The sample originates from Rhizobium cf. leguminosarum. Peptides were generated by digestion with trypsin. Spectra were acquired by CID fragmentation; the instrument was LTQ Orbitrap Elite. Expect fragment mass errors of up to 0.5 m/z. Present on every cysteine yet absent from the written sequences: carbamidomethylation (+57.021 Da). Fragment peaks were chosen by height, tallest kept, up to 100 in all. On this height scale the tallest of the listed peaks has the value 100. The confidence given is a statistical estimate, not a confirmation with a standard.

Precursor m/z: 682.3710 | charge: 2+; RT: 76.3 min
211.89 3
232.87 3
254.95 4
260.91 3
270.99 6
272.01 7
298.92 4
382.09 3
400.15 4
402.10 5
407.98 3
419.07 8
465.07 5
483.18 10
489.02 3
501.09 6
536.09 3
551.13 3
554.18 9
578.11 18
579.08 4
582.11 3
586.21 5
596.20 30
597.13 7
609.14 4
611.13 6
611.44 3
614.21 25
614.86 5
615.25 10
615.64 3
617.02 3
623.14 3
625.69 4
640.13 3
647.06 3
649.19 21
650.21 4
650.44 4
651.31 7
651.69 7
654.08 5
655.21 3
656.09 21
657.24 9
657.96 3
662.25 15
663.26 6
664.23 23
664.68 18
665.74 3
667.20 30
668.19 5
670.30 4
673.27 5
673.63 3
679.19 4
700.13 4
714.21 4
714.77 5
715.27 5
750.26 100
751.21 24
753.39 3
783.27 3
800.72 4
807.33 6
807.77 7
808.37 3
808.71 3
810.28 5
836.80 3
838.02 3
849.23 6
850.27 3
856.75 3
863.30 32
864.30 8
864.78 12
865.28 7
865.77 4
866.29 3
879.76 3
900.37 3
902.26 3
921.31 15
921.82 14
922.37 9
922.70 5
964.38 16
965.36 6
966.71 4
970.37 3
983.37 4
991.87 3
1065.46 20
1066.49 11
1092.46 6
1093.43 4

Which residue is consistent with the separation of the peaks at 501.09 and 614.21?
They sit 113.12 apart, and that matches leucine or isoleucine (L/I) (residue mass 113.08).

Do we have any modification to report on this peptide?
No, none to report.

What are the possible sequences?
AGGITTLAPYFPR
Reliability: almost certain
Other possibilities: -

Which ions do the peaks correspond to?
y2: 272.01
y3: 419.07
y4: 582.11
y5: 679.19
y6: 750.26
y7: 863.30
y8: 964.38
y9: 1065.46
b5: 400.15
b6: 501.09
b7: 614.21
b11: 1092.46
y3-17: 402.10
y5-17: 662.25
b5-18: 382.09
b7-18: 596.20
b8-18: 667.20
b6-18 or y8(2+): 483.18
b7-18 isotope: 597.13
y5-17 isotope: 663.26
b8-18 isotope: 668.19
y6 isotope: 751.21
y7 isotope: 864.30
y8 isotope: 965.36
y9 isotope: 1066.49
b11 isotope: 1093.43

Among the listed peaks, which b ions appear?
b5, b6, b7 and b11.

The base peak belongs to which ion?
m/z 750.26 is due to y6, that is, the last 6 residues (APYFPR), charge 1+.

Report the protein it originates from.
UDP-N-acetylmuramoylalanine--D-glutamate ligase (murD, A0A444I915, Rhizobium leguminosarum), residues 364 to 376 (not unique: other genes encoding it, 1).